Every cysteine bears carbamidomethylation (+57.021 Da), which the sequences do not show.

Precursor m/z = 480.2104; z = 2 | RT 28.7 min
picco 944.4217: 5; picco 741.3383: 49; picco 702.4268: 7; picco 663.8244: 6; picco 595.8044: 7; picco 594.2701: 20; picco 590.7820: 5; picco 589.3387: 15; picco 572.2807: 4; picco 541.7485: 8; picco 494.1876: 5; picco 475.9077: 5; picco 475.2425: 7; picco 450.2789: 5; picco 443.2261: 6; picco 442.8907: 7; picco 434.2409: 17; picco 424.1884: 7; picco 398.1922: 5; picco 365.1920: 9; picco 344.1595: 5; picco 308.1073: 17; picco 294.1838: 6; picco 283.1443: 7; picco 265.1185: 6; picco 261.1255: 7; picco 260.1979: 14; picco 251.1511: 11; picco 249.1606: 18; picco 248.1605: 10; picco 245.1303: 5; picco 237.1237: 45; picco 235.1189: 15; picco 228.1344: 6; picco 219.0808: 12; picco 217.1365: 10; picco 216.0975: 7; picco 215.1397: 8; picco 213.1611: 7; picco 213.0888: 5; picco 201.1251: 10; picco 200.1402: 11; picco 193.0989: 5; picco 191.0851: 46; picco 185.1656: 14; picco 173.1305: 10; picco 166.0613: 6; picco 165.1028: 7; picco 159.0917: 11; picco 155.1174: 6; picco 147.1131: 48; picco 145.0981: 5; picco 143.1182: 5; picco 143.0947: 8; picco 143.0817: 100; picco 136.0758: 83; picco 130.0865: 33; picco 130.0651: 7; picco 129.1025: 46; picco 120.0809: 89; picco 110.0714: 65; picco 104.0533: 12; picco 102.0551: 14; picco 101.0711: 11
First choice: SMFCWTK - 99%
Modified residues: only the fixed ones
Elemental formula: C43H62N10O11S2
Calculated mass: 958.4041 Da
Error: +2.2 ppm
Neutral mass: 958.406 Da
Peak labels: 147.1131 = y1, 248.1605 = y2, 434.2409 = y3, 594.2701 = y4, 741.3383 = y5, 219.0808 = b2, 129.1025 = y1-18, 130.0865 = y1-17, 191.0851 = a2, 494.1876 = internal-FCW, 104.0533 = immonium M, 120.0809 = immonium F, 159.0917 = immonium W

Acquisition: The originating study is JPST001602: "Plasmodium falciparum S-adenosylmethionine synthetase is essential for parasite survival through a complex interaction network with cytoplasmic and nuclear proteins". Recorded for this sample: organism: Plasmodium falciparum; strain: NF54; extract: streptavidin pull-down of biotinylated proteins; method: nanoLC-MS/MS Orbitrap Exploris 480 DDA positive mode. The proteins underwent trypsin digestion. Tandem mass spectra were obtained by HCD.